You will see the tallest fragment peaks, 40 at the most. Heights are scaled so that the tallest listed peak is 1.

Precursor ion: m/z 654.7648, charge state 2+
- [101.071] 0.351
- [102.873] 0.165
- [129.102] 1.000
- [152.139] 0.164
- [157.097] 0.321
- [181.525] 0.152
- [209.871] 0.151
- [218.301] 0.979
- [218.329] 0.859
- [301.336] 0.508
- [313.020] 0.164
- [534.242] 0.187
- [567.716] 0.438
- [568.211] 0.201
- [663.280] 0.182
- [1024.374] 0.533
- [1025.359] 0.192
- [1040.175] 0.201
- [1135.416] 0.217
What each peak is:
- 534.24: y_4+
- 663.28: y_5+ +E
- 1024.37: y_8+ +CEE
- 157.10: b_2+ +GV
- 1135.42: y_9-NH3+
- 567.72: y_9-H2O++
- 568.21: y_9-NH3++
- 129.10: a_2+
- 101.07: immonium Q
Ranked matches:
#1 GVQCEEEEEEK (90%)
Mods: none
Intensity explained: 49%
Bond coverage: 4 of 10
Source protein: Gephyrin (Gphn, Q8BUV3)
Location: 209-219
Protein's organism: Mus musculus
Precursor neutral mass: 1307.515 Da

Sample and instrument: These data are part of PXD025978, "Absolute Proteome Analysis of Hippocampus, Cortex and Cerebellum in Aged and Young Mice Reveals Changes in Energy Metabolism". Derived from Mus musculus. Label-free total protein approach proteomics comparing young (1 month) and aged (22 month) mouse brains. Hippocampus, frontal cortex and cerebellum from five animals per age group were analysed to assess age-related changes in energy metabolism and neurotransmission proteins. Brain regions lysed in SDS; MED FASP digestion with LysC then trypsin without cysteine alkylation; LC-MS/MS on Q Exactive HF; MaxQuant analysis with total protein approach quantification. Sample conditions: strain: C57BL/10J; extract: SDS lysate, MED FASP LysC and trypsin digest. Protease: trypsin. Measured on Q Exactive HF (HCD).